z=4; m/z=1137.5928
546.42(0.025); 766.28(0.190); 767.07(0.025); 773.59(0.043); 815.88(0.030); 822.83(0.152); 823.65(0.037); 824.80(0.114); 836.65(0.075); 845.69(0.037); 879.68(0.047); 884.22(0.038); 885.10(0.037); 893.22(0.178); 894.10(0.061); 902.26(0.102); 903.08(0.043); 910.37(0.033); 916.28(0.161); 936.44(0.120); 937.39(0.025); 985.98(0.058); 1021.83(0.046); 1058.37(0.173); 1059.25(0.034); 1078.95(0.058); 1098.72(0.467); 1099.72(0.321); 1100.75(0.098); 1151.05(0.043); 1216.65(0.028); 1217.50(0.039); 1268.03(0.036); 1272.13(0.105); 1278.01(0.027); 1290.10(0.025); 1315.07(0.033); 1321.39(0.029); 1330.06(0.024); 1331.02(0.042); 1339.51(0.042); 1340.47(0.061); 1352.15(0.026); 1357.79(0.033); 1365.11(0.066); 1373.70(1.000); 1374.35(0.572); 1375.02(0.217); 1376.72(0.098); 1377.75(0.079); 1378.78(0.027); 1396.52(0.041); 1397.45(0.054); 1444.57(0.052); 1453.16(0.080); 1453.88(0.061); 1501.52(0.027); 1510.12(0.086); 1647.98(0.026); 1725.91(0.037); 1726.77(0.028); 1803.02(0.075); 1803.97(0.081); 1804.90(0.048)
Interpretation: IDSYQEPFTHSAPESIPDTFEDAVNILK(+304.21)PSTIIGVAGAGR
Confidence: fairly high
Mods: a TMTpro tag on K28; Molecular formula: C197[13C]7H317N49[15N]2O66; Matched intensity: 53%; Bonds covered: 7 of 39; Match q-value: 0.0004; Precursor neutral mass: 4546.342 Da
Fragment annotation: y13++ 766.28, y14++ 822.83, b16-H2O++ 893.22, b16++ 902.26, y24+++ 916.28, y16++ 936.44, y28+++ or b19++ 1058.37, y19++ 1078.95, y12 1098.72, y12 isotope 1099.72, y24++ 1373.70, b12 1376.72, b12 isotope 1377.75, b16 1803.02, b16 isotope 1803.97

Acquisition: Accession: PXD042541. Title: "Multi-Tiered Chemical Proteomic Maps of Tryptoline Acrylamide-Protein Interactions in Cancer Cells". Taxonomy: Homo sapiens. Human cancer cells treated with alkynylated stereoprobes; labelled proteins enriched and analysed by multiplexed chemoproteomic LC-MS/MS on Orbitrap Fusion/Eclipse. Conditions of this sample: strain: Ramos; material: cells. Protein digestion was performed with trypsin. The spectra were recorded with CID fragmentation. Fragments were measured at unit resolution, so match them within 0.5 m/z.